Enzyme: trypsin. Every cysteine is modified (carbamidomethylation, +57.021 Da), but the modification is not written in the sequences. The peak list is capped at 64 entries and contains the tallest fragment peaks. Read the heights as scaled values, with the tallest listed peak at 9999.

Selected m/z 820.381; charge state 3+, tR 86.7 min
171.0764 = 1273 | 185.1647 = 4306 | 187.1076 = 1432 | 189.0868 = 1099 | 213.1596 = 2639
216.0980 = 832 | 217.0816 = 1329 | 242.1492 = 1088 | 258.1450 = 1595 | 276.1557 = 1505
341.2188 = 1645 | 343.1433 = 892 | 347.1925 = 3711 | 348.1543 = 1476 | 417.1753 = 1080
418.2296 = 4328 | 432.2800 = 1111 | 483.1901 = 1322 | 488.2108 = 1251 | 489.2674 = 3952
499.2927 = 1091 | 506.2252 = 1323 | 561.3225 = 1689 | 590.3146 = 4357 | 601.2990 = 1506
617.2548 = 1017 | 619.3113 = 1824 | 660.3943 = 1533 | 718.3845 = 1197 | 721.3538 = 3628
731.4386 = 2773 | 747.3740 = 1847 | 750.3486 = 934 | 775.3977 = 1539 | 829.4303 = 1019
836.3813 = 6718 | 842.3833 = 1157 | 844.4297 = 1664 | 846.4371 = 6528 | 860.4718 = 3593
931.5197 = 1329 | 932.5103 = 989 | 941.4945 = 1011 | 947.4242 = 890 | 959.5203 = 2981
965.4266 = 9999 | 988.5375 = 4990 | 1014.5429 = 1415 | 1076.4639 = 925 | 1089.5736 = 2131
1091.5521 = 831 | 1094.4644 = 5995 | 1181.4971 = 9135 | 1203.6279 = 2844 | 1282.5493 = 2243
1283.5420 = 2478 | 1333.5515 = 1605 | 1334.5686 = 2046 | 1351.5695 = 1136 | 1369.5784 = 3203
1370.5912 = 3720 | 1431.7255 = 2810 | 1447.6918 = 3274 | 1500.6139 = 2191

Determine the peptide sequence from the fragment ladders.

The precursor's neutral mass is 2458.121 Da, given m/z 820.381 and charge 3+.

Series: y; read from: C-terminus; start: water plus a proton (19.018):
y2 276.1557: +257.1379 = a gap that fits E + K, or R + T (order open)
y3 347.1925: +71.0368 = A
y4 418.2296: +71.0371 = A
y5 489.2674: +71.0378 = A
y6 590.3146: +101.0472 = T
y7 721.3538: +131.0392 = M
y8 836.3813: +115.0275 = D
y9 965.4266: +129.0453 = E
y10 1094.4644: +129.0378 = E
y11 1181.4971: +87.0327 = S
y12 1282.5493: +101.0522 = T
y13 1369.5784: +87.0291 = S
y14 1500.6139: +131.0355 = M
Interval from the last y ion to the full peptide (MH+): 958.51 = an unread stretch

b series, reading in from the N-terminus, initial value a proton (1.007):
b2 213.1596: +212.1523 = a gap that fits L/I + V (order open)
b3 341.2188: +128.0592 = Q
b5 499.2927: +158.0739 = a gap that fits A + S, or G + T (order open)
b7 775.3977: +276.1050 = a gap that fits E + F (order open)
b8 846.4371: +71.0394 = A
b9 959.5203: +113.0832 = L/I

Reading, N- to C-terminus: {212.1523}Q{158.0739}{276.1050}ALMSTSEEDMTAAA{257.1379} (unresolved stretches are given as masses). L stands for leucine or isoleucine, which have the same mass.

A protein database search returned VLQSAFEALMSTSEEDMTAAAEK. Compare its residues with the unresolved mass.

212.1523 Da is VL, whose residues add up to 212.152.
158.0739 Da is SA, whose residues add up to 158.069.
276.1050 Da is FE, whose residues add up to 276.111.
257.1379 Da is EK, whose residues add up to 257.138.
Whole peptide: calculated 2458.124 Da, measured 2458.121.

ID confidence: high
Labelled peaks:
mz,ion
171.08,internal-ST-H2O
185.16,a2
189.09,internal-ST
213.16,b2
216.10,internal-QS
217.08,internal-SE
242.15,internal-LQ
258.15,y2-H2O
276.16,y2
341.22,b3
347.19,y3
348.15,internal-AFE
418.23,y4
489.27,y5
499.29,b5
590.31,y6
721.35,y7
775.40,b7
836.38,y8
846.44,b8
931.52,a9
959.52,b9
965.43,y9
1076.46,y10-H2O
1094.46,y10
1181.50,y11
1282.55,y12
1283.54,y12+i
1351.57,y13-H2O
1369.58,y13
1370.59,y13+i
1500.61,y14